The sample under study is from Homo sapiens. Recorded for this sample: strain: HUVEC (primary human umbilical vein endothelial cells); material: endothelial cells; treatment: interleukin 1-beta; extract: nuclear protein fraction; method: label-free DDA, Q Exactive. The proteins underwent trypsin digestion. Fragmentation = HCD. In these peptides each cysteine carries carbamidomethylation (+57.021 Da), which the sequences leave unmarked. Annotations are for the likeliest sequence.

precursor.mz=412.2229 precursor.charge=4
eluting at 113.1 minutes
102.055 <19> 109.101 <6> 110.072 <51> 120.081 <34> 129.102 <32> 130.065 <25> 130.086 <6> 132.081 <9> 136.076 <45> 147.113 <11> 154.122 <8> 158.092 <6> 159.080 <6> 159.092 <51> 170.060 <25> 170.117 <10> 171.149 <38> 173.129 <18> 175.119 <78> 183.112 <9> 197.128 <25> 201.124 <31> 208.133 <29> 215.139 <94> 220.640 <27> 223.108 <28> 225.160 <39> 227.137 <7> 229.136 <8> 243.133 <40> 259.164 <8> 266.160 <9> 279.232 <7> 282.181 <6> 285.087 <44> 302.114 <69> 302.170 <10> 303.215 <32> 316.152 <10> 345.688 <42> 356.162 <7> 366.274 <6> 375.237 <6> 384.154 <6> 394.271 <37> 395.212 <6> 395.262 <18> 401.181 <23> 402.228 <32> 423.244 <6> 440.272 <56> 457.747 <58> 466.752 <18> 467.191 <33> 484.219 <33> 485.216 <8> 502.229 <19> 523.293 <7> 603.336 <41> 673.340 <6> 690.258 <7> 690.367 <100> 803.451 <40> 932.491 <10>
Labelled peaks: imm(E) = 102.055 | imm(H) = 110.072 | imm(Y) = 136.076 | y1-NH3 = 158.092 | imm(W) = 159.092 | int. VT-CO = 173.129 | y1 = 175.119 | int. VT-H2O = 183.112 | int. VT = 201.124 | int. LE-CO = 215.139 | y3++ = 220.640 | int. LE = 243.133 | int. HK = 266.160 | b2 = 302.114 | y4++ = 302.170 | y2 = 303.215 | int. DVT = 316.152 | y5++ = 345.688 | b3 = 401.181 | y6++ = 402.228 | y3-NH3 = 423.244 | y3 = 440.272 | y7-H2O++ = 457.747 | y7++ = 466.752 | b4-H2O = 484.219 | b4 = 502.229 | y8++ = 523.293 | y4 = 603.336 | y5-NH3 = 673.340 | y5 = 690.367 | y6 = 803.451 | y7 = 932.491
Candidate peptides:
1. WDVTVLELSYHKR: 0.99
Precursor error: +0.1 ppm; Cleavages seen: 11 of 12; Protein: Parafibromin (CDC73, Q6P1J9); Species: Homo sapiens; Neutral mass: 1644.862 Da; Order not fixed by the main ion series: W1-D2